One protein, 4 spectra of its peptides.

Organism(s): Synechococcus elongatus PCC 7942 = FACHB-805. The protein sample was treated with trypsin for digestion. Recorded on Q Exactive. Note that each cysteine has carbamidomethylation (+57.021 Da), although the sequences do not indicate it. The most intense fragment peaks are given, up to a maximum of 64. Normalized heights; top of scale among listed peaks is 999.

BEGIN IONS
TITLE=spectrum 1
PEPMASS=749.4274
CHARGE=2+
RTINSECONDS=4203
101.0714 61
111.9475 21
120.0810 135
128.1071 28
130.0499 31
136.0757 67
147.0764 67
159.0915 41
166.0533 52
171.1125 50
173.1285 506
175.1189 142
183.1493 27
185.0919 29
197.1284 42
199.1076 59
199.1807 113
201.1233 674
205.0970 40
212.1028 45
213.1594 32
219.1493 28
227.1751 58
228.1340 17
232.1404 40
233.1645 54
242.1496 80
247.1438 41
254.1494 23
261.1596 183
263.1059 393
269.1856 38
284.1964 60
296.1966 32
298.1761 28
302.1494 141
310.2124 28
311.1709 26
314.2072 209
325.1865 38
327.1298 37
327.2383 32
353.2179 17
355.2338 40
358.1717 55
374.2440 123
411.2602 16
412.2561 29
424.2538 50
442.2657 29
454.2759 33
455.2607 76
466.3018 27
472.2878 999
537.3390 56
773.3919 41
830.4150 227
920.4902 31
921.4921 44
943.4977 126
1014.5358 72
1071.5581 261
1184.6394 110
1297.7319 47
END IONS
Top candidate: TVLLGALGWDPSLR (prob. 99%)
Explained peaks: [(159.0915, "imm(W)"), (171.1125, "LG internal"), (173.1285, "a2+"), (175.1189, "y1+"), (185.0919, "PS internal"), (199.1807, "LL-CO internal"), (201.1233, "b2+"), (213.1594, "VL internal"), (227.1751, "LL internal"), (242.1496, "LGA internal"), (284.1964, "LLG internal"), (296.1966, "b3-H2O+"), (298.1761, "PSL internal"), (314.2072, "b3+"), (355.2338, "LLGA internal"), (454.2759, "y4-H2O+"), (455.2607, "y4-NH3+"), (466.3018, "b5-H2O+"), (472.2878, "y4+"), (537.3390, "b6-H2O+"), (773.3919, "y6+"), (830.4150, "y7+"), (943.4977, "y8+"), (1014.5358, "y9+"), (1071.5581, "y10+"), (1184.6394, "y11+"), (1297.7319, "y12+")]

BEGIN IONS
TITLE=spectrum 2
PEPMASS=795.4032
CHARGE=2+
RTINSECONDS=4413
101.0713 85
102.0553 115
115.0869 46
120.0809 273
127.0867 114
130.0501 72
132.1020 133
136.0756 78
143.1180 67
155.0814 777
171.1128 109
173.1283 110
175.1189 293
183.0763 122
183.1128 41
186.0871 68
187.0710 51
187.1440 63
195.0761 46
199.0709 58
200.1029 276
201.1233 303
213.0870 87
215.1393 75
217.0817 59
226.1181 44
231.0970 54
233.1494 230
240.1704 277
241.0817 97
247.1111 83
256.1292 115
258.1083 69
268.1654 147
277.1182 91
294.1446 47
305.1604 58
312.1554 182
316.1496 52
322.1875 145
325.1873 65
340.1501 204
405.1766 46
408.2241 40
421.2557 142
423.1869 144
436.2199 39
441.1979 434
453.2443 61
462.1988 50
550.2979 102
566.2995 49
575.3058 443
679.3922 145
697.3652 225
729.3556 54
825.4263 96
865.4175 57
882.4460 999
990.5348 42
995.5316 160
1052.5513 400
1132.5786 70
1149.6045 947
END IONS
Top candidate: [-17.0265]-QEVTPGIGQFEVFR (prob. 99%)
Explained peaks: [(101.0713, "imm(Q)"), (102.0553, "imm(E)"), (120.0809, "imm(F)"), (127.0867, "PG-CO internal"), (143.1180, "GI-CO internal"), (155.0814, "PG internal"), (171.1128, "GI internal"), (173.1283, "VT-CO internal"), (175.1189, "y1+"), (183.1128, "VT-H2O internal"), (186.0871, "GQ internal"), (201.1233, "VT internal"), (213.0870, "a2+"), (241.0817, "b2+"), (256.1292, "TPG internal"), (268.1654, "PGI internal"), (277.1182, "FE internal"), (305.1604, "y2-NH3+"), (312.1554, "a3+"), (322.1875, "y2+"), (325.1873, "PGIG internal"), (340.1501, "b3+"), (405.1766, "QFE internal"), (421.2557, "y3+"), (423.1869, "b4-H2O+"), (441.1979, "b4+"), (453.2443, "PGIGQ internal"), (462.1988, "GQFE internal"), (550.2979, "y4+"), (566.2995, "y10-H2O++"), (575.3058, "y10++"), (697.3652, "y5+"), (825.4263, "y6+"), (865.4175, "y7-NH3+"), (882.4460, "y7+"), (995.5316, "y8+"), (1052.5513, "y9+"), (1132.5786, "y10-NH3+"), (1149.6045, "y10+")]

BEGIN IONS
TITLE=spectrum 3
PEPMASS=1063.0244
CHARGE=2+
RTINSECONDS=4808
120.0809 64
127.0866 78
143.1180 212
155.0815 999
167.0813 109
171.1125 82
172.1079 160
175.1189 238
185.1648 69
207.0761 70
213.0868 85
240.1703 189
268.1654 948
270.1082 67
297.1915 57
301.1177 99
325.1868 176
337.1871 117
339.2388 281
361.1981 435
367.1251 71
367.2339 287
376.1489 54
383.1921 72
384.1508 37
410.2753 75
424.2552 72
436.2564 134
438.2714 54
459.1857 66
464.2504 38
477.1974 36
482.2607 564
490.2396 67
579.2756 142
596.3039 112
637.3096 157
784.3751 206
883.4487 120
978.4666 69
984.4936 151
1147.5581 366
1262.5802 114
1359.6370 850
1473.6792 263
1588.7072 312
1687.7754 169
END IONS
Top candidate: GIPGLVDNPDYTVFFEWR (prob. 99%)
Explained peaks: [(120.0809, "imm(F)"), (127.0866, "PG-CO internal"), (143.1180, "a2+"), (155.0815, "PG internal"), (171.1125, "b2+"), (175.1189, "y1+"), (213.0868, "PD internal"), (240.1703, "a3+"), (268.1654, "b3+"), (297.1915, "a4+"), (325.1868, "b4+"), (361.1981, "y2+"), (367.2339, "PGLV internal"), (376.1489, "PDY internal"), (410.2753, "a5+"), (438.2714, "b5+"), (477.1974, "PDYT internal"), (482.2607, "PGLVD internal"), (490.2396, "y3+"), (596.3039, "PGLVDN internal"), (637.3096, "y4+"), (784.3751, "y5+"), (883.4487, "y6+"), (984.4936, "y7+"), (1147.5581, "y8+"), (1262.5802, "y9+"), (1359.6370, "y10+"), (1473.6792, "y11+"), (1588.7072, "y12+"), (1687.7754, "y13+")]

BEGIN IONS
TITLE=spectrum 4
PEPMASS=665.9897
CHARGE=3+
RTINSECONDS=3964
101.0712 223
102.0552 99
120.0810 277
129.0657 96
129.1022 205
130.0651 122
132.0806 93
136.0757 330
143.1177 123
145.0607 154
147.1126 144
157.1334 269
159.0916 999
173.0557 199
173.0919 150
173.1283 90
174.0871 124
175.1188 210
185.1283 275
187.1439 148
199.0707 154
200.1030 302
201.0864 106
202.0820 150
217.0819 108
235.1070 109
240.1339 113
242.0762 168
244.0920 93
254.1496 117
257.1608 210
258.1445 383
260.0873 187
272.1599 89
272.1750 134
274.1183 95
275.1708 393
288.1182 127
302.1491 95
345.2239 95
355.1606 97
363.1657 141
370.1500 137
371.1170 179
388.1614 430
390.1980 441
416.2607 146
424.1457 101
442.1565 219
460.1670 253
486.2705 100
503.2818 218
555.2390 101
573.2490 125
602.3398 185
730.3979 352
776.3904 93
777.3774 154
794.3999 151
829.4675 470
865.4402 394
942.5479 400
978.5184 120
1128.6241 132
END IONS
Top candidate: DGSEAIADSTAIAQYLDQK (prob. 99%)
Explained peaks: [(101.0712, "imm(Q)"), (102.0552, "imm(E)"), (129.1022, "y1-H2O+"), (136.0757, "imm(Y)"), (145.0607, "a2+"), (147.1126, "y1+"), (173.0557, "b2+"), (242.0762, "b3-H2O+"), (257.1608, "y2-H2O+"), (258.1445, "y2-NH3+"), (260.0873, "b3+"), (275.1708, "y2+"), (288.1182, "SEA internal"), (363.1657, "AQY internal"), (371.1170, "b4-H2O+"), (390.1980, "y3+"), (442.1565, "b5-H2O+"), (460.1670, "b5+"), (503.2818, "y4+"), (555.2390, "b6-H2O+"), (573.2490, "b6+"), (776.3904, "y6-H2O+"), (777.3774, "y6-NH3+"), (794.3999, "y6+"), (865.4402, "y7+"), (978.5184, "y8+")]

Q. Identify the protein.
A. Glutathione S-transferase (Synpcc7942_0788, Q31Q49).

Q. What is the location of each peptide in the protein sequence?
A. QEVTPGIGQFEVFR (30-43), DGSEAIADSTAIAQYLDQK (55-73), TVLLGALGWDPSLR (107-120), GIPGLVDNPDYTVFFEWR (219-236).

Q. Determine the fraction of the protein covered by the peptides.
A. 65 of 264 residues covered (25%).